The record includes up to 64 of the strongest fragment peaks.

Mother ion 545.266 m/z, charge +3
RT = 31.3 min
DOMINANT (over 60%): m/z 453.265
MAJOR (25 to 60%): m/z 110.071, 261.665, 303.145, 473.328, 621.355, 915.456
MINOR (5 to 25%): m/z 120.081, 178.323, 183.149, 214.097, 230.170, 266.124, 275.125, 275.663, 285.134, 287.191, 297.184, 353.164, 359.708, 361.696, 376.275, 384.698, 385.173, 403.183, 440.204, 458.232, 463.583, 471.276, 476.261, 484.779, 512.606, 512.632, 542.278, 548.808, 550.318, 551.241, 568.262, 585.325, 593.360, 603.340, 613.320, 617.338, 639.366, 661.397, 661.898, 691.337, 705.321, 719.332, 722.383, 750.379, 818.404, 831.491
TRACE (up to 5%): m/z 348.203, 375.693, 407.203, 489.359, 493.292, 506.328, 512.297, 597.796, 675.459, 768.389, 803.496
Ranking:
* [TMT6plex]-GPS[Phospho]PAPLHQHHF (very strong, 99%)
Modifications: a TMT 6/10/11-plex tag on the N-terminus and phosphorylation on S3
Formula: C69[13C]4H106N20[15N]O20P
Cleavages seen: 8 of 11
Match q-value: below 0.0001
Stretches of unproven order: P2-S3, P4-A5, H11-F12
Fragment annotation: immonium H = 110.071, immonium F = 120.081, cleaved tag = 230.170, int. HQ = 266.124, int. HH = 275.125, y2-H2O+ = 285.134, b1+ = 287.191, y2+ = 303.145, int. PLH = 348.203, y5++ = 353.164, int. HQH = 403.183, y3+ = 440.204, b3-H3PO4+ = 453.265, y7++ = 458.232, int. PLHQ = 476.261, b8-H3PO4++ = 484.779, p-H3PO4+++ = 512.606, y9++ = 542.278, b9-H3PO4++ = 548.808, b4-H3PO4+ = 550.318, b3+ = 551.241, y4+ = 568.262, b9++ = 597.796, int. PLHQH = 613.320, b10-H3PO4++ = 617.338, b5-H3PO4+ = 621.355, a5+ = 691.337, y5+ = 705.321, b5+ = 719.332, int. PLHQHH = 750.379, y6+ = 818.404, b7-H3PO4+ = 831.491, y7+ = 915.456

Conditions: Sample source (organism): Mus musculus. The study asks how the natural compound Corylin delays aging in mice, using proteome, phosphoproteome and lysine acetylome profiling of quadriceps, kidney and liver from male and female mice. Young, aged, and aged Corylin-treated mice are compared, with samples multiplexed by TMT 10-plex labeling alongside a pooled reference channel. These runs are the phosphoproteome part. The sample: strain: C57BL/6J; material: quadriceps muscle; extract: TiO2 phosphopeptide enrichment (acetyl-lysine flow-through); sex: female; mixed groups: young, aged, aged + Corylin, pooled reference. Proteins were cut into peptides with trypsin. The measurements were made on Orbitrap Fusion Lumos.